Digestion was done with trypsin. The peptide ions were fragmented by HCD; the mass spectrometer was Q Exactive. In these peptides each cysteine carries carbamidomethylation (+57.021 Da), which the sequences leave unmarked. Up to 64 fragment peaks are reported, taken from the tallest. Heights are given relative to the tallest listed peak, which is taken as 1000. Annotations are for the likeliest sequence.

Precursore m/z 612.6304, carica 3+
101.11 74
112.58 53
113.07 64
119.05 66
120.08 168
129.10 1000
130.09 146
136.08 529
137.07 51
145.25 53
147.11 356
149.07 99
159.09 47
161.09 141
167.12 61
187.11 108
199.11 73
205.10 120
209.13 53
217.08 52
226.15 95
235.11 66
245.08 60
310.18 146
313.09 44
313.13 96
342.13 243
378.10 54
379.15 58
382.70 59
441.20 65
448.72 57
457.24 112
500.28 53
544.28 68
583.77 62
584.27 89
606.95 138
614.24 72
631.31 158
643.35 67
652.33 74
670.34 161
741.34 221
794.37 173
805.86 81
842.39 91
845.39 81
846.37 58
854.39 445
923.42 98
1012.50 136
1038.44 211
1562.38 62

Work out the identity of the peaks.
147.11 y1 +K, 310.18 y2 +Y, 457.24 y3 +F, 544.28 y4 +S, 631.31 y5 +S, 794.37 y6 +Y, 923.42 y7 +E, 1038.44 y8 +D, 583.77 y9++ +K, 741.34 y12++ +DVT, 805.86 y13++ +E, 854.39 y14++ +P, 226.15 b2 +KP, 670.34 b6, 845.39 b14++, 129.10 y1-H2O, 130.09 y1-NH3, 209.13 b2-NH3, 652.33 b6-H2O, 448.72 b8-NH3++, 101.11 a1, 606.95 prec-NH3+++, 217.08 ED-CO internal, 235.11 SF internal, 245.08 ED internal, 342.13 PED internal, 120.08 immonium F, 136.08 immonium Y, 584.27 y9++ M+1

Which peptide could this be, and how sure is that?
KPEDVTKDEYSSFYK
P(correct): 99%
Competing matches: -